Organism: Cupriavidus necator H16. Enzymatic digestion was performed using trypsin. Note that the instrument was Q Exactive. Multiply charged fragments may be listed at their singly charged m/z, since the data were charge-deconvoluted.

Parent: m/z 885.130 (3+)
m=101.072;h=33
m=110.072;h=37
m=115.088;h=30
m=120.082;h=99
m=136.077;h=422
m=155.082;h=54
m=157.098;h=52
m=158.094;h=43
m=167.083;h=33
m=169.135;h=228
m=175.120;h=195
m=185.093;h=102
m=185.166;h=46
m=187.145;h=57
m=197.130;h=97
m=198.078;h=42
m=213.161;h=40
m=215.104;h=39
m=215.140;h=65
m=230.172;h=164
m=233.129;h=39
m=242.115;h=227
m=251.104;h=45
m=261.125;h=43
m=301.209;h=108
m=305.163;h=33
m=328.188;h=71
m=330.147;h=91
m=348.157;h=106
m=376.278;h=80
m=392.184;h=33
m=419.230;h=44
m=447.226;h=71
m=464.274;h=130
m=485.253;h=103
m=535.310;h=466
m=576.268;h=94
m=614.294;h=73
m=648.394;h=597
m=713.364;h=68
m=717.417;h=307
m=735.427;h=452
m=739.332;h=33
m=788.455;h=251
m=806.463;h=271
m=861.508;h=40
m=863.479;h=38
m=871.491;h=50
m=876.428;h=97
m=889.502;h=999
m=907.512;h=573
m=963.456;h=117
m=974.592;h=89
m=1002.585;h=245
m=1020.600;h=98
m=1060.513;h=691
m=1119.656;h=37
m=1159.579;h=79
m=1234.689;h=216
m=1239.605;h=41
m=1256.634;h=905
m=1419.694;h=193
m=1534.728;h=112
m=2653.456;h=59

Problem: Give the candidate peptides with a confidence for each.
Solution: (+229.16)-AYAISATLVDYPVPSYVEYFR
P(correct): 0.99

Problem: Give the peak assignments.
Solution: immonium F at 120.082, immonium Y at 136.077, PS-CO internal at 157.098, y1-NH3 at 158.094, PS-H2O internal at 167.083, PV-CO internal at 169.135, y1 at 175.120, PS internal at 185.093, LV-CO internal at 185.166, TL-CO internal at 187.145, PV internal at 197.130, LV internal at 213.161, VD internal at 215.104, TL internal at 215.140, cleaved tag at 230.172, YP-CO internal at 233.129, SY internal at 251.104, YP internal at 261.125, b1 at 301.209, y2-NH3 at 305.163, LVD internal at 328.188, PSY-H2O internal at 330.147, PSY internal at 348.157, YVE internal at 392.184, VPSY internal at 447.226, b2 at 464.274, y3 at 485.253, b3 at 535.310, PSYVE internal at 576.268, y4 at 614.294, b4 at 648.394, y5 at 713.364, b5-H2O at 717.417, b5 at 735.427, PSYVEY internal at 739.332, b6-H2O at 788.455, b6 at 806.463, y6 at 876.428, b7-H2O at 889.502, b7 at 907.512, y7 at 963.456, b8-H2O at 1002.585, b8 at 1020.600, y8 at 1060.513, b9 at 1119.656, y9 at 1159.579, b10 at 1234.689, y10-NH3 at 1239.605, y10 at 1256.634, y11 at 1419.694, y12 at 1534.728

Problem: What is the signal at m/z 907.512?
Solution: You are looking at b7 at m/z 907.512, which corresponds to the first 7 residues (AYAISAT), charge 1+.

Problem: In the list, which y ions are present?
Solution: y1, y3, y4, y5, y6, y7, y8, y9, y10, y11 and y12.

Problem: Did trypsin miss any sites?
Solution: There are none.

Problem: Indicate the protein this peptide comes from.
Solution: Lytic transglycosylase domain-containing protein (H16_A0250, Q0KF19), residues 67 to 87.